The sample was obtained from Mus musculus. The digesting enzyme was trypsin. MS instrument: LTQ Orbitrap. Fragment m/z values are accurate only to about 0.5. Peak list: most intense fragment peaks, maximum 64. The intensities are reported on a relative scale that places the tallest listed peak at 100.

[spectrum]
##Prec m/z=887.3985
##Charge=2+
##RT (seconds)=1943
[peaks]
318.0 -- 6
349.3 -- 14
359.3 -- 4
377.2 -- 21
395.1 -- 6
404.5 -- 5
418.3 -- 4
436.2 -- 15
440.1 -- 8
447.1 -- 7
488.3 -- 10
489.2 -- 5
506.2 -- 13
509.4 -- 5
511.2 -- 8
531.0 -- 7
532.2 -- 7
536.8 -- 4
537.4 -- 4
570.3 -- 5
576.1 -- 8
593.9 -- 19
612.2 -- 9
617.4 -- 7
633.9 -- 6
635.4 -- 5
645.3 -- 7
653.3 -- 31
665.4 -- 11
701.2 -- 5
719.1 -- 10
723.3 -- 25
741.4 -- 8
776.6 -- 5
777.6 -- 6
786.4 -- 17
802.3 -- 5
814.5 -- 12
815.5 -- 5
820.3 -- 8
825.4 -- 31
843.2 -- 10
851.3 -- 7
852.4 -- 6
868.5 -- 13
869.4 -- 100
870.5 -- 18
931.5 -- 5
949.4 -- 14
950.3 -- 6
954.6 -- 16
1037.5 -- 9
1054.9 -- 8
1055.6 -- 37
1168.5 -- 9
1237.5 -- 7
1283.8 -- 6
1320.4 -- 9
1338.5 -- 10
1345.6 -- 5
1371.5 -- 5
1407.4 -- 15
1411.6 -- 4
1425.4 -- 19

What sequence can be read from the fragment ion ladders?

The precursor sits at m/z 887.3985 with charge 2+, so the neutral mass is 1772.782 Da.

y ladder, starting at 19.018 for water plus a proton, read from the C-terminus:
y ion 349.3: +330.3 = a gap, not read here
y ion 436.2: +86.9 = S
y ion 537.4: +101.2 = T
y ion 665.4: +128.0 = K/Q
y ion 825.4: +160.0 = C(+57.02)
y ion 954.6: +129.2 = E
y ion 1055.6: +101.0 = T
y ion 1168.5: +112.9 = L/I
y ion 1283.8: +115.3 = D
y ion 1411.6: +127.8 = K/Q
Mass difference, last y ion to MH+: 362.2 = a gap, not read here

b ladder, read from the N-terminal end, beginning with a proton (1.007):
b ion 719.1: +718.1 = a gap, not read here
b ion 820.3: +101.2 = T
b ion 949.4: +129.1 = E
b ion 1237.5: +288.1 = tentatively C(+57.02) + K/Q, order unknown
b ion 1338.5: +101.0 = T
b ion 1425.4: +86.9 = S
Gap from the last b ion to MH+ - H2O: 330.4 = a gap, not read here

Putting the steps together: [362.2](K/Q)DLTEC(cam)(K/Q)TS[330.3]. This is not a full sequence. Mass does not tell L from I, so L stands for either.

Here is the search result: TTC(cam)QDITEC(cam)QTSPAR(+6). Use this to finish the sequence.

362.2 Da is TTC(cam), whose residues add up to 362.126.
330.3 Da is PAR(+6), whose residues add up to 330.211.
Calculated mass 1772.776 Da; observed 1772.782 Da.

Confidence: confident, 99%
Fragment matches: {"1055.6": "y9", "825.4": "y7", "1425.4": "b12", "786.4": "y13²⁺", "954.6": "y8", "436.2": "y4", "1407.4": "b12-H2O", "349.3": "y3", "949.4": "b8", "665.4": "y6", "719.1": "b6", "1338.5": "b11", "1037.5": "y9-H2O", "1320.4": "b11-H2O", "1168.5": "y10", "820.3": "b7", "1237.5": "b10", "950.3": "b8+i", "1283.8": "y11", "701.2": "b6-H2O", "802.3": "b7-H2O", "931.5": "b8-H2O", "537.4": "y5", "1411.6": "y12", "418.3": "y4-H2O"}